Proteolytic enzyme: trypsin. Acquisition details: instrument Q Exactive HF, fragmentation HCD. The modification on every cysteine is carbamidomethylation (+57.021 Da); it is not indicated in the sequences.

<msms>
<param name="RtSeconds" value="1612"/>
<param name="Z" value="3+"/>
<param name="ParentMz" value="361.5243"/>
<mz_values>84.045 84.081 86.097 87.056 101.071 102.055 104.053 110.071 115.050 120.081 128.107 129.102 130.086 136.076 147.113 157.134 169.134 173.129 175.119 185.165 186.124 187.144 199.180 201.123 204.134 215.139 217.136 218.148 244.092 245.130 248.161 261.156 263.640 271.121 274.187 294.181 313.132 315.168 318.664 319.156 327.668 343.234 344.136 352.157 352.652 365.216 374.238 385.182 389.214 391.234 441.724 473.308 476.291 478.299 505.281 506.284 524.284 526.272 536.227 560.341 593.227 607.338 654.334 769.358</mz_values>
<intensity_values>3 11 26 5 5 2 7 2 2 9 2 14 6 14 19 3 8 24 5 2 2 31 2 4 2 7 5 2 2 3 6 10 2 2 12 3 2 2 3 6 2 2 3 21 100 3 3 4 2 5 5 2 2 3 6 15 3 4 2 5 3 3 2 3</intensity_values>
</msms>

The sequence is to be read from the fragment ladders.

The 3+ precursor at m/z 361.5243 corresponds to a neutral mass of 1081.551 Da.

y fragments, read from the C-terminus, starting with one water and one proton (19.018):
y1 175.119: +156.101 = R
y2 274.187: +99.068 = V
y3 389.214: +115.027 = D
y4 526.272: +137.058 = H
y5 654.334: +128.062 = Q
y6 769.358: +115.024 = D
Last y ion to whole peptide (MH+): 313.20 = a stretch of undetermined residues

So far the sequence reads [gap 313.20]DQHDVR, with masses in place of the unread parts.

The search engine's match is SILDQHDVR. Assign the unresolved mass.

The gap of 313.20 is SIL, calculated 313.200.
Its calculated mass is 1081.552 Da, and the precursor gives 1081.551.

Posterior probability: 99%
Annotated peaks:
mz,ion
84.05,Imm-Q-NH3
86.10,Imm-L/I
101.07,Imm-Q
110.07,Imm-H
173.13,a2
175.12,y1
201.12,b2
263.64,y4^2
274.19,y2
318.66,y5-H2O^2
319.16,y5-NH3^2
327.67,y5^2
385.18,y6^2
389.21,y3
441.72,y7^2
526.27,y4
654.33,y5
769.36,y6